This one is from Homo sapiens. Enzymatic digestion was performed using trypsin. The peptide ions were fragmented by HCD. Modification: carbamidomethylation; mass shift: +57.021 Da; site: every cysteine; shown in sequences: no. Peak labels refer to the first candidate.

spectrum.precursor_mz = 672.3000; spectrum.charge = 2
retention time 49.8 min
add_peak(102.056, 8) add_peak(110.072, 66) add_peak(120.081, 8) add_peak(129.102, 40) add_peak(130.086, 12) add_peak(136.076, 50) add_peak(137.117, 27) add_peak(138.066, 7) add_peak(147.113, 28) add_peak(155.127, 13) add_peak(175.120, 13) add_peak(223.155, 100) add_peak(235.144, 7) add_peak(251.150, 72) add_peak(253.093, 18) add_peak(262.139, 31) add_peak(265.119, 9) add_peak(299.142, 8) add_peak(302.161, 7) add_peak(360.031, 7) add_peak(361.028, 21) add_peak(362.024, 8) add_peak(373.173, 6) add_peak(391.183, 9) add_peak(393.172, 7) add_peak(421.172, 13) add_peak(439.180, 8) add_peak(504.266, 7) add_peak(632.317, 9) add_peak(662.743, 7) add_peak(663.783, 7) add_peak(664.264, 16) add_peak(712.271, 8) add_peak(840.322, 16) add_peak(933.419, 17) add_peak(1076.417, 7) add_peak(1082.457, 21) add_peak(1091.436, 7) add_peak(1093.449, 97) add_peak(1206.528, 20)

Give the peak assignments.
ion	m/z
y1	147.113
y2	262.139
y3	391.183
y4	504.266
y8	933.419
y9	1093.449
y10	1206.528
b2	251.150
b6	712.271
b9	1082.457
y1-H2O	129.102
y1-NH3	130.086
y3-H2O	373.173
y9-NH3	1076.417
b3-H2O	393.172
a2	223.155
precursor-NH3²⁺	663.783
Imm-E	102.056
Imm-H	110.072

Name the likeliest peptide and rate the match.
HICGEDQIEDK
Posterior probability: 99%
Lower-ranked matches: nothing close

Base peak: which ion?
What appears at m/z 223.155 is a2, namely the first 2 residues (HI), charge 1+, minus CO.

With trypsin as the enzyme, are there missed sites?
There are none.

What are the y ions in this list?
y1, y2, y3, y4, y8, y9 and y10.